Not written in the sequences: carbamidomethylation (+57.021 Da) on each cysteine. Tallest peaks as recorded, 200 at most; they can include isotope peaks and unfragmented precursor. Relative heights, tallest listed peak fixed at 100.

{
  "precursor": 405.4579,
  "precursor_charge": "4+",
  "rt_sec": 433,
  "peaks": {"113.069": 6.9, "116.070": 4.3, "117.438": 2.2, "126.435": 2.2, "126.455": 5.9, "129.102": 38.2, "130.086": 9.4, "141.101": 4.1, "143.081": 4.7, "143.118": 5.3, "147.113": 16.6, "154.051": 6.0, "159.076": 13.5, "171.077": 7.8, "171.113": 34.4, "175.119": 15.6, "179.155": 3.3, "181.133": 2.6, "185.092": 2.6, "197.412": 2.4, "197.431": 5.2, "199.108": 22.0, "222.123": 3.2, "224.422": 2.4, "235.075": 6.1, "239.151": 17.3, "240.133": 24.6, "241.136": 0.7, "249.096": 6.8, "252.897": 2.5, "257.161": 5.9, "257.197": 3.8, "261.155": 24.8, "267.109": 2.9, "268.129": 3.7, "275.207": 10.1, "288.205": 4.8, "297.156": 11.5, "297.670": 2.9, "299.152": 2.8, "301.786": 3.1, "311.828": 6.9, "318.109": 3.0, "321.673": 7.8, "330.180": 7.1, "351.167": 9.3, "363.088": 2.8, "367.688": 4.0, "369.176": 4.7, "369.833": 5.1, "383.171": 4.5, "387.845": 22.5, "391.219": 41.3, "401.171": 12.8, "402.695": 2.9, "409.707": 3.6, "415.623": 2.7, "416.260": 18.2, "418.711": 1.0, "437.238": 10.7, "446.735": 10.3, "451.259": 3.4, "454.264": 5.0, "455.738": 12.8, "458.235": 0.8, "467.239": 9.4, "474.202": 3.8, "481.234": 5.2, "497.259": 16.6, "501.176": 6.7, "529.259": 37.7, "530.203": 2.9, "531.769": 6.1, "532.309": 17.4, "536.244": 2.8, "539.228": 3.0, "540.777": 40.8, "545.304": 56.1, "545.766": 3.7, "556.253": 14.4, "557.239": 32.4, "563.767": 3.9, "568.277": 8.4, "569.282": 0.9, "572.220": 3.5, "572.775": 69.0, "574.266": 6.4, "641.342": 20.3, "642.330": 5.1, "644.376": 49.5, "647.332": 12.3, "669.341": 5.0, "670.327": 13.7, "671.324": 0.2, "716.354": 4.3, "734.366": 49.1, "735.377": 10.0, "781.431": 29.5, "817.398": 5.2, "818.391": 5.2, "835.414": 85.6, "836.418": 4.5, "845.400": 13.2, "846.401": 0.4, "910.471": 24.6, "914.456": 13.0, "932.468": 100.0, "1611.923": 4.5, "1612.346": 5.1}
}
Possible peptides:
  QKEMGLPTSDEQKK 99%
Modified residues: none
Precursor error: -0.4 ppm
Intensity explained: 37%
Cleavages seen: 9 of 13
Source protein: Nuclear movement protein nudC (SMACR_05775, A0A8S8ZL94)
Species: Sordaria macrospora
Peak identities: [(932.468, "y8"), (835.414, "y7"), (734.366, "y6"), (129.102, "y1-H2O"), (557.239, "b5-NH3"), (240.133, "b2-NH3"), (532.309, "y4"), (239.151, "b2-H2O"), (147.113, "y1"), (556.253, "b5-H2O"), (670.327, "b6-NH3"), (914.456, "y8-H2O"), (647.332, "y5"), (275.207, "y2"), (130.086, "y1-NH3"), (574.266, "b5"), (257.161, "b2"), (817.398, "y7-H2O"), (818.391, "y7-NH3"), (669.341, "b6-H2O"), (369.176, "b3-NH3"), (836.418, "y7 13C"), (716.354, "y6-H2O"), (367.688, "y6^2+"), (257.197, "y2-H2O"), (318.109, "internal EMG"), (185.092, "b3-NH3^2+"), (241.136, "b2-NH3 13C"), (671.324, "b6-NH3 13C")]
Looks chimeric with: ASM(ox)EHVEQIR (3+, m/z 405.86): b2 159.076, y1 175.119, y2 288.205, y3 416.260, y4 545.304, y5 644.376, y6 781.431, y7 910.471

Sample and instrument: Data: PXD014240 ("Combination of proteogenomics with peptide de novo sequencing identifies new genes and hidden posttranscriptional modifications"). Organism of origin: Sordaria macrospora. Digestion enzyme: trypsin.